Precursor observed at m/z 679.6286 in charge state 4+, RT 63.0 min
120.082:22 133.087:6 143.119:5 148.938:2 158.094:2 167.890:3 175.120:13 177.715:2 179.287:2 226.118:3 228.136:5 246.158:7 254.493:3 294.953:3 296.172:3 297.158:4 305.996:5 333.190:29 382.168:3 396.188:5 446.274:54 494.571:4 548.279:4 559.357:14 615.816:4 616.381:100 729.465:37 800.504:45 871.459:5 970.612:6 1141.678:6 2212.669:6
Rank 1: GSVGPATSTLMFVAGVVGNGLALGILSAR
Match probability: 90%
Alternatives: none
Mods: none | Molecular formula: C120H203N33O36S | Monoisotopic mass: 2714.4789 Da | Bond coverage: 11 of 28 | Protein: Prostacyclin receptor (PTGIR, P43119) | Position in protein: 13-41 | Neutral mass: 2714.485 Da
Assignments: 175.120 y1; 246.158 y2; 333.190 y3; 446.274 y4; 559.357 y5; 616.381 y6; 729.465 y7; 800.504 y8; 970.612 y10; 1141.678 y12; 871.459 b10; 158.094 y1-NH3; 226.118 b3-H2O; 228.136 int(VAG); 120.082 imm F

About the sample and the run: The sample originates from Homo sapiens. Enzymatic digestion was performed using trypsin. Precursors were fragmented using HCD.